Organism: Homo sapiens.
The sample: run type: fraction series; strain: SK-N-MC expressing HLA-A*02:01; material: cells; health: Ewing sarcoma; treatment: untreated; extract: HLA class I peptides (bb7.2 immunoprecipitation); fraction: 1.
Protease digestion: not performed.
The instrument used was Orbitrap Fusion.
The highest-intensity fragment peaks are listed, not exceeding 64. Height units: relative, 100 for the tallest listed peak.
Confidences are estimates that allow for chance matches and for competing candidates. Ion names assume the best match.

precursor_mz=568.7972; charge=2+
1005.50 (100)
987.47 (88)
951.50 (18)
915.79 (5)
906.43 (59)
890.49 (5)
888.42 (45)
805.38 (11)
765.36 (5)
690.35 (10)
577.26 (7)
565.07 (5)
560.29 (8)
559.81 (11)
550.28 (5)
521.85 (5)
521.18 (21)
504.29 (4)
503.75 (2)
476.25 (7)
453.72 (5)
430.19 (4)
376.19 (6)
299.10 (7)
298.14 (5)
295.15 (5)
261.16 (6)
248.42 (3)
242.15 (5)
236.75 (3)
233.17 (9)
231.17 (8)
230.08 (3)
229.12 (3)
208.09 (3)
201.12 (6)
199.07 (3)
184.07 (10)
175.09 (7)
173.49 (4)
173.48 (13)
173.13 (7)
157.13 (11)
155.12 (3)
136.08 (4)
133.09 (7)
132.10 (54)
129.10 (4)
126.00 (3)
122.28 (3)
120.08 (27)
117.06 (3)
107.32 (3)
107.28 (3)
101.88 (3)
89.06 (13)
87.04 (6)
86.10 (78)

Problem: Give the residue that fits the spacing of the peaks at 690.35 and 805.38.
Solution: The peaks are 115.03 apart, matching aspartate (D) with residue mass 115.03.

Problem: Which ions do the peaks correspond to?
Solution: b9 1005.50 | b9-H2O 987.47 | imm(L/I) 86.10 | b8 906.43 | y1 132.10 | b8-H2O 888.42 | imm(F) 120.08 | b7 805.38 | b6 690.35 | a2 233.17 | y2 231.17 | b5 577.26 | internal-SL-CO 173.13 | b2 261.16 | b3 376.19 | internal-SL 201.12 | internal-LDNS 430.19 | internal-DN 230.08 | internal-LD 229.12

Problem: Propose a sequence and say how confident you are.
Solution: FLDNSLDTVL (confidence 99%)